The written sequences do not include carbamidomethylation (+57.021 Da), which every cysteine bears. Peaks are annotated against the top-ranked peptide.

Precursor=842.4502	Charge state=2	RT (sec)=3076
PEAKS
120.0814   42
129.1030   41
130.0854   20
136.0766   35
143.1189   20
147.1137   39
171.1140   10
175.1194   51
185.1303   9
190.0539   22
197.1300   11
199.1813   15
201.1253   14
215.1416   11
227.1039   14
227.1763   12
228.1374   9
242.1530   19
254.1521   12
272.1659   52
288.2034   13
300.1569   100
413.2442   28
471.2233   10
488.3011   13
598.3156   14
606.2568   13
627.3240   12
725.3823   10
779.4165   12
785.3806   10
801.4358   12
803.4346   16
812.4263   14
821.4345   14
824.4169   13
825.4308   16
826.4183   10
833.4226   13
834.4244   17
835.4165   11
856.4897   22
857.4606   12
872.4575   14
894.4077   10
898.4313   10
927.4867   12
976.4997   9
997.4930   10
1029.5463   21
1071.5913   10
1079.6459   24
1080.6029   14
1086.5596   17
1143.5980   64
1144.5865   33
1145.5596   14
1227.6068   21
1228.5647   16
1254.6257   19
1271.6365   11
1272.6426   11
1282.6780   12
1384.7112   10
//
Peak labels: y1-H2O = 129.1030; y1-NH3 = 130.0854; y1 = 147.1137; a3 = 272.1659; b3 = 300.1569; b4 = 413.2442; y4 = 488.3011; b6 = 598.3156; y12-H2O++ = 627.3240; precursor-H2O++ = 833.4226; y9 = 1029.5463; y10 = 1086.5596; y11 = 1143.5980; y12-NH3 = 1254.6257; y12 = 1271.6365; y12 M+1 = 1272.6426; y13 = 1384.7112
Best match: [Formyl]-TGILQGGPESEVELVK (outside chance, 35%); or something unlisted (favoured, 65%)
Observed mass: 1682.886 Da

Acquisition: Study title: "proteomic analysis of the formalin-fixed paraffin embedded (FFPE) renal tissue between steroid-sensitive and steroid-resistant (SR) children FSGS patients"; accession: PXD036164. Source organism: Homo sapiens. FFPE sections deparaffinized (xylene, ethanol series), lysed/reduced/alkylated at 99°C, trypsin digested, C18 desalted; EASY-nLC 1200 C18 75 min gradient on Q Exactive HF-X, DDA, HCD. Recorded for this sample: material: kidney biopsy, formalin-fixed paraffin-embedded; clinical group: focal segmental glomerulosclerosis (children). The proteins were cleaved with trypsin. How were the ions fragmented? By HCD.